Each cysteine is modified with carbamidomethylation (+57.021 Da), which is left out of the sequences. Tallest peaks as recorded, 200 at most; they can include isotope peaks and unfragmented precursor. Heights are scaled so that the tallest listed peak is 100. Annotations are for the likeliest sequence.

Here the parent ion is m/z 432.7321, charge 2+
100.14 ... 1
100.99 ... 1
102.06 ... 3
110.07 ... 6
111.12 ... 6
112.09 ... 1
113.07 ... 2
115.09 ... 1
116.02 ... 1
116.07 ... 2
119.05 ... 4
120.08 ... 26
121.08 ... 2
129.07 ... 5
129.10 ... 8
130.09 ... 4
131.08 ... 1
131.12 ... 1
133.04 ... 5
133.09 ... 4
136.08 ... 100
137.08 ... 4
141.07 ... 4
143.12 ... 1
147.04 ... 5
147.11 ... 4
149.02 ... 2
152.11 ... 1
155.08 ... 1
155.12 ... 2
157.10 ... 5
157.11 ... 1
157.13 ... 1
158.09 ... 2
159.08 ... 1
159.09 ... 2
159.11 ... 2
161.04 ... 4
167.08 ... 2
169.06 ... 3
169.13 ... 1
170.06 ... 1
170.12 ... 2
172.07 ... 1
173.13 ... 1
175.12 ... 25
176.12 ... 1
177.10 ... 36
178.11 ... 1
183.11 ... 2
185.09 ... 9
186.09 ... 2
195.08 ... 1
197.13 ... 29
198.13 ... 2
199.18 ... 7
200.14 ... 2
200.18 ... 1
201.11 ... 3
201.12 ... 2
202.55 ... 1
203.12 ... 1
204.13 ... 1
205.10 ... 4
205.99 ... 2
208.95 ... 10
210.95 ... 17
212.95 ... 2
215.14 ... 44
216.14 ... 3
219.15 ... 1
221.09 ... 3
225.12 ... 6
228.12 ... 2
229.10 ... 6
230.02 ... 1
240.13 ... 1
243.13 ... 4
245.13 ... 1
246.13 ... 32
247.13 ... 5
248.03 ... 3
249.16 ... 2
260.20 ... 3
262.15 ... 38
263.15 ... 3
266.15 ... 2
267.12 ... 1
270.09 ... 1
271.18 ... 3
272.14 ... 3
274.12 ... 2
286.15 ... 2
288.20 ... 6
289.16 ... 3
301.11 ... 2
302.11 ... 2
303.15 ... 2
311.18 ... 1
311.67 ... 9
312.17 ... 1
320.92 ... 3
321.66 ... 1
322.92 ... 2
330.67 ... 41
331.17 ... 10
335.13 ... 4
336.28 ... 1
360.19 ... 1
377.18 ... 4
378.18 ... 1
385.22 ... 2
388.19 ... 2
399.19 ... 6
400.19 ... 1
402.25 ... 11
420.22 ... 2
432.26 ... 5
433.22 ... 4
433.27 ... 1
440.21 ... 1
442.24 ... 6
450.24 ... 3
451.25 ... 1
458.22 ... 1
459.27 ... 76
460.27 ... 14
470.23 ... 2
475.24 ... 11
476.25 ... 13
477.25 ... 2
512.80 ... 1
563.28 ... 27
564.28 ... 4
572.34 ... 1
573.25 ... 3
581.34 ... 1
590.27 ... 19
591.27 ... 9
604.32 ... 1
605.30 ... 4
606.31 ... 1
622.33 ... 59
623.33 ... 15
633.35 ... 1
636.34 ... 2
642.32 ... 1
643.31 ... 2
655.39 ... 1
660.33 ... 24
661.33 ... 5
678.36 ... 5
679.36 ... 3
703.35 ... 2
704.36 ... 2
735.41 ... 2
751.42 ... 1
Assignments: 175.12 is y1 | 288.20 is y2 | 402.25 is y3 | 459.27 is y4 | 622.33 is y5 | 311.67 is y5^2+ | 735.41 is y6 | 243.13 is b2 | 157.11 is y1-18 | 158.09 is y1-17 | 271.18 is y2-17 | 385.22 is y3-17 | 442.24 is y4-17 | 605.30 is y5-17 | 303.15 is y5-17^2+ | 225.12 is b2-18 | 388.19 is b3-18 | 102.06 is a1 | 215.14 is a2 | 172.07 is int(GN) | 221.09 is int(YG) | 335.13 is int(YGN) | 112.09 is R-17 immonium | 136.08 is Y immonium | 137.08 is Y immonium 13C | 176.12 is y1 13C | 216.14 is a2 13C | 460.27 is y4 13C | 606.31 is y5-17 13C | 623.33 is y5 13C
Peptide call: ELYGNIR (confidence 99%)
Mods: none; Chemical formula: C38H61N11O12; Theoretical neutral mass: 863.4501 Da; Intensity explained: 40%; Bond coverage: 6 of 6; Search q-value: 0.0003; From protein: E3 ubiquitin-protein ligase UHRF1 (Uhrf1, Q8VDF2); Protein positions: 250-256; Species: Mus musculus; Stretches of unproven order: none

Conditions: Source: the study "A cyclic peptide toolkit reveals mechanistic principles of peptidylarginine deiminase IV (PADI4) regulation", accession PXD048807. The sample material stems from Mus musculus. Experimental condition: strain: E14 mouse embryonic stem cells; material: cell lysate; genotype: stable expression of human PADI4; extract: cyclic peptide pull-down. Proteolysis: trypsin. Instrument: Q Exactive, HCD.